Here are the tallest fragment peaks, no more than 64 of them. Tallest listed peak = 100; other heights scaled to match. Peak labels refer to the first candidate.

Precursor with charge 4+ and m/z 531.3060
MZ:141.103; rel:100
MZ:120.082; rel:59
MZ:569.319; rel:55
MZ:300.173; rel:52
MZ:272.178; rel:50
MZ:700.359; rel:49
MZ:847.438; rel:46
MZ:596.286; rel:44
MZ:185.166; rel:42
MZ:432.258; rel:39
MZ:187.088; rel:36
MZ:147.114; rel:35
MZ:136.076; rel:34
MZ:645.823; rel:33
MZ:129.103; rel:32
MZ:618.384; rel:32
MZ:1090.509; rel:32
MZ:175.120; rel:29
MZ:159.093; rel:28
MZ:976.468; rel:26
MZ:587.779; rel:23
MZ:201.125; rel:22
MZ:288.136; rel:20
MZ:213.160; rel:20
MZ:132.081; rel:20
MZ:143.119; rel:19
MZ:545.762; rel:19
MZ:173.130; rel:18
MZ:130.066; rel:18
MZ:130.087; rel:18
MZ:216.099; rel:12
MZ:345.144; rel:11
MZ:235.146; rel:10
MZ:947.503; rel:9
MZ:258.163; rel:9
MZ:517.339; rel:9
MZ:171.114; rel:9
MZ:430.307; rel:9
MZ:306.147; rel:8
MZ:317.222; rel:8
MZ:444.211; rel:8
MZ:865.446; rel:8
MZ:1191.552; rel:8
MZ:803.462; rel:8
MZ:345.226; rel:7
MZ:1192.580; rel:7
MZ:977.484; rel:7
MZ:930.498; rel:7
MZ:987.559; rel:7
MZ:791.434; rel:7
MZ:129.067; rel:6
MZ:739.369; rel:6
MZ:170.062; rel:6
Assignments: 147.11 is y1, 317.22 is y3, 430.31 is y4, 517.34 is y5, 618.38 is y6, 803.46 is y8, 947.50 is y10, 213.16 is b2, 791.43 is b7, 129.10 is y1-H2O, 130.09 is y1-NH3, 930.50 is y10-NH3, 987.56 is b9-H2O, 185.17 is a2
Best candidate: LVQIEHALTAVGSGQTSLGIK (probable, 90%)
Precursor mass error: +7.3 ppm
Matched intensity: 20%
Cleavages seen: 9 of 20
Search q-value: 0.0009

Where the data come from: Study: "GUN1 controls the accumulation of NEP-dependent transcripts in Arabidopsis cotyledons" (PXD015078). In terms of species, the sample is from Arabidopsis thaliana. Sample conditions: strain: Col-0; genotype: wild type; material: seedlings (cotyledons); treatment: lincomycin; time: 6 days after sowing; extract: soluble protein fraction. Digestion enzyme: trypsin. Spectra were acquired on Q Exactive.